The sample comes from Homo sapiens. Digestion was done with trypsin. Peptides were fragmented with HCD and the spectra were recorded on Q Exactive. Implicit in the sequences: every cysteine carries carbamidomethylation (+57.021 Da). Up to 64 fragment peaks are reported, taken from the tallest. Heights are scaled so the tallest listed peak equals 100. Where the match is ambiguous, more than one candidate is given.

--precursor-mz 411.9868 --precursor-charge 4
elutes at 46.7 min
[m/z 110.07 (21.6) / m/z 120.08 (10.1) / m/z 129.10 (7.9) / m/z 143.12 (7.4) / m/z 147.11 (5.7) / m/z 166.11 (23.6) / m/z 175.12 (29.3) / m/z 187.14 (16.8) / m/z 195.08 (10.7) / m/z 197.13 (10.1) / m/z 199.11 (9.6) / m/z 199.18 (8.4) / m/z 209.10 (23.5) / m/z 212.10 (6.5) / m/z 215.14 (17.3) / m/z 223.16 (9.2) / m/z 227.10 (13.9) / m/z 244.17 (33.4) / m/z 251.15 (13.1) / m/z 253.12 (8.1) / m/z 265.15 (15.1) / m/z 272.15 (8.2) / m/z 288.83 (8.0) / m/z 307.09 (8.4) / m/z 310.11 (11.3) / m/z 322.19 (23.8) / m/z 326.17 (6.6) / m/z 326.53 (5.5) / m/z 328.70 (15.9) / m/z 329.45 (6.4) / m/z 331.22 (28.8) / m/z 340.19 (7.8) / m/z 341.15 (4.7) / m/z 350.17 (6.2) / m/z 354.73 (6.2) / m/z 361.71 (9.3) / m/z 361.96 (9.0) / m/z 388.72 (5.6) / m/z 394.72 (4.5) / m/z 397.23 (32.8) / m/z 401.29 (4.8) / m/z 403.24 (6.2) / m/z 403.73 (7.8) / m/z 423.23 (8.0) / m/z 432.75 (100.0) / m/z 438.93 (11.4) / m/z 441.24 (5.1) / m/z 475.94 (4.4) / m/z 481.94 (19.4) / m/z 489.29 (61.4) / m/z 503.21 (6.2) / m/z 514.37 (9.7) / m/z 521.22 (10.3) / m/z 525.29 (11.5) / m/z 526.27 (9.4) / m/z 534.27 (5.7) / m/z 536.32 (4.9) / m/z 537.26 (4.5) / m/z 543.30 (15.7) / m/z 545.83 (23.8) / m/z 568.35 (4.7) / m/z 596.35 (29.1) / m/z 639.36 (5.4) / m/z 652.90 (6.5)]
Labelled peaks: 110.07 = Imm-H, 166.11 = y2²⁺, 175.12 = y1, 187.14 = int(LT-CO), 195.08 = b2-NH3, 197.13 = int(LT-H2O), 199.11 = int(PE-CO), 209.10 = int(AH), 212.10 = b2, 215.14 = int(LT), 223.16 = int(HL-CO), 227.10 = int(PE), 251.15 = int(HL), 265.15 = y6³⁺, 272.15 = y4²⁺, 288.83 = y7³⁺, 322.19 = int(IAH), 326.17 = int(LPD), 326.53 = y8³⁺, 328.70 = y5²⁺, 331.22 = y2, 340.19 = int(PEL), 341.15 = b3, 388.72 = y6-NH3²⁺, 397.23 = y6²⁺, 432.75 = y7²⁺, 441.24 = int(PELT), 489.29 = y8²⁺, 525.29 = y4-H2O, 526.27 = y4-NH3, 543.30 = y4, 545.83 = y9²⁺, 596.35 = y10²⁺, 639.36 = y5-NH3, 652.90 = y11²⁺
Likeliest peptide: NPELTLIAHLPDRR
Confidence in the match: 99%
Explained intensity: 72%; Bonds covered: 11 of 13; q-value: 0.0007; From protein: Phosphoenolpyruvate carboxykinase, cytosolic [GTP] (PCK1, P35558); Taxon: Homo sapiens; Precursor neutral mass: 1643.918 Da; Termini: one end was not made by the enzyme; Residues whose order the peaks leave open: N1-P2, P11-D12